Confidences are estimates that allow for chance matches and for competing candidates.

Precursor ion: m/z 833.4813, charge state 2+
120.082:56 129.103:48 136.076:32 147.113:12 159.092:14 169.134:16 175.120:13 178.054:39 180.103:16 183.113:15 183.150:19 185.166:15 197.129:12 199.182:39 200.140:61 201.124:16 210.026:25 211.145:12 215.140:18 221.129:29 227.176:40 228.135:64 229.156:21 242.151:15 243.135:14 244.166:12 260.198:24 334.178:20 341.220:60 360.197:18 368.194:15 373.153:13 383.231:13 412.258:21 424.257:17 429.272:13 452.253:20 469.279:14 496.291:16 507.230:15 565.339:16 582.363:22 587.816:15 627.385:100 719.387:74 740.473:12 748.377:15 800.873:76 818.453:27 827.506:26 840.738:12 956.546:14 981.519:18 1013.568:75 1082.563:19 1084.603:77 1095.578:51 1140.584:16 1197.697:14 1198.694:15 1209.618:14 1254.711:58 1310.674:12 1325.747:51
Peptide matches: {"NLLAGLAGESLPAQAKL": "99%"}
Modified residues: none | Chemical formula: C74H128N20O23 | Theoretical neutral mass: 1664.9461 Da | Error: +1.2 ppm | Explained intensity: 52% | Cleavages seen: 11 of 16
Identified fragments:
260.198: y2
627.385: y6
740.473: y7
827.506: y8
956.546: y9
1013.568: y10
1084.603: y11
1197.697: y12
1254.711: y13
1325.747: y14
228.135: b2
341.220: b3
412.258: b4
469.279: b5
582.363: b6
452.253: b5-NH3
565.339: b6-NH3
200.140: a2
183.113: int. SL-H2O
183.150: int. LP-CO
199.182: int. LL-CO
201.124: int. SL
211.145: int. LP
227.176: int. LL
242.151: int. LAG
368.194: int. PAQA
496.291: int. PAQAK
1198.694: y12 M+1

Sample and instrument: Proteins were proteolysed with trypsin. The fragmentation method was HCD, and the measurements were made on Q Exactive.